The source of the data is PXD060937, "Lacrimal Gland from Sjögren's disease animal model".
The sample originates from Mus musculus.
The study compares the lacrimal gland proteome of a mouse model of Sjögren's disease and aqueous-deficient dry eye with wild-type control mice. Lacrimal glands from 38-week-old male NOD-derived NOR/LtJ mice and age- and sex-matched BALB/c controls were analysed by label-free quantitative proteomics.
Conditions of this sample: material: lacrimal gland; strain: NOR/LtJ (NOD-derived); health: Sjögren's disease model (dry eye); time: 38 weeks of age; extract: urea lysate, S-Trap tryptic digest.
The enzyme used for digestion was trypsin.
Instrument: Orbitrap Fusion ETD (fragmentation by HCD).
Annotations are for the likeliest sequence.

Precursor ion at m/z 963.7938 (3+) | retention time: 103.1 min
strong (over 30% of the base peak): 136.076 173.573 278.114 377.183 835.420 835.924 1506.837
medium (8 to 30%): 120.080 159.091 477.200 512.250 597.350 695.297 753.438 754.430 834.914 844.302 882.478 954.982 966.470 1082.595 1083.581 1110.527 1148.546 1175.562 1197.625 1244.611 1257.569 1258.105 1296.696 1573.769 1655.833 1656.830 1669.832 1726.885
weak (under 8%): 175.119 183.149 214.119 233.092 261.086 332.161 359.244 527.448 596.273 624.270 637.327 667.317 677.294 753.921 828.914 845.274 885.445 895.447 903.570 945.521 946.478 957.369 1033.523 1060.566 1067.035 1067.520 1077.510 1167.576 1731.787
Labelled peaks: 278.114 is b2; 377.183 is b3; 1506.837 is y14; 136.076 is immonium Y; 1197.625 is y11; 1082.595 is y10; 753.438 is y7; 882.478 is y8; 1296.696 is y12; 477.200 is int. PTYD; 1656.830 is y15 isotope; 1175.562 is y21^2+; 1655.833 is y15; 597.350 is y5; 1257.569 is b22-17^2+; 120.080 is immonium F; 1726.885 is y16; 753.921 is y14^2+; 175.119 is y1; 624.270 is int. PTYDF; 1067.520 is y19-18^2+; 359.244 is y3; 261.086 is b2-17; 214.119 is int. NV
Candidate: YNVYPTYDFAC(+45.99)PIVDSIEGVTHALR
Match probability: 0.99
Calculated monoisotopic mass: 2888.3513 Da
Error: +2.8 ppm
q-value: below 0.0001
Source protein: Bifunctional glutamate/proline--tRNA ligase (Eprs1, Q8CGC7)
Location: 371-395
Organism: Mus musculus
Measured neutral mass: 2888.360 Da